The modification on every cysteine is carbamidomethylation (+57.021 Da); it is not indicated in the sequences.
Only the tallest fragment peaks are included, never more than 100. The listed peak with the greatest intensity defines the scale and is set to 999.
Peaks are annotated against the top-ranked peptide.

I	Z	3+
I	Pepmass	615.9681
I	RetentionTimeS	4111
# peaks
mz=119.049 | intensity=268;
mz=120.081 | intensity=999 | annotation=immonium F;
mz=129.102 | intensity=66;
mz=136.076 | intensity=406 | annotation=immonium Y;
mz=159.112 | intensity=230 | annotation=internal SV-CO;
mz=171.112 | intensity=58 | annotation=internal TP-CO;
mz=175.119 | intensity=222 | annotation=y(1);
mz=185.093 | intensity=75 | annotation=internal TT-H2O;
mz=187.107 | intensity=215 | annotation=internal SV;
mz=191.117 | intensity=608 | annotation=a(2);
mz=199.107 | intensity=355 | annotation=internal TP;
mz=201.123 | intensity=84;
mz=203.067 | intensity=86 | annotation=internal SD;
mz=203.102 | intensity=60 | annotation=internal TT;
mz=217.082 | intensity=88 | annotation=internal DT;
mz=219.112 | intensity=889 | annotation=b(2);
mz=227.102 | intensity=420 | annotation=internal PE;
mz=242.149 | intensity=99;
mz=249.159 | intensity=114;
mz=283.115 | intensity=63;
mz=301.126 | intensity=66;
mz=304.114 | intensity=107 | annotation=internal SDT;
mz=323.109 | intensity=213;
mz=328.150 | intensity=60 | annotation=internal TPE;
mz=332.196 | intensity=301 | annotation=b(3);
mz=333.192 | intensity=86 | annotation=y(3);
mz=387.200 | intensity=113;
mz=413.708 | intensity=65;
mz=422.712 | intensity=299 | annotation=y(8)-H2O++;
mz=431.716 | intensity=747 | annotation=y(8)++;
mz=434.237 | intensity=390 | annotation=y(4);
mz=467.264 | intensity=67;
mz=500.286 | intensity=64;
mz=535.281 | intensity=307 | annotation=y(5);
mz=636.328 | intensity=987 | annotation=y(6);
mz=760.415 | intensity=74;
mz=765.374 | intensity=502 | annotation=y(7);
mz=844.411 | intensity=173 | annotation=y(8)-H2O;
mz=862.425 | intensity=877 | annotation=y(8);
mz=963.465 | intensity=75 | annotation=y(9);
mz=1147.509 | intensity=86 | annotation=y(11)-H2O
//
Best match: FALYSVSDTPETTTASR
ID confidence: 0.99
Molecular formula: C80H124N20O30
Calculated monoisotopic mass: 1844.8792 Da
Error: +1.8 ppm
Share of listed intensity explained: 88%
Bond coverage: 10 of 16
Measured neutral mass: 1844.882 Da
Stretches of unproven order: F1-A2, Y4-D8, A15-S16

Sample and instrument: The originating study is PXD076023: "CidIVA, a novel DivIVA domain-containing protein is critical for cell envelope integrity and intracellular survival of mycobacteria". Conditions of this sample: organism: Mycobacterium smegmatis; material: cell lysate immunoprecipitate; treatment: anti-FLAG pull-down; time: 12 h growth. Protein cleavage by trypsin. The peptide ions were fragmented by HCD; the mass spectrometer was orbitrap.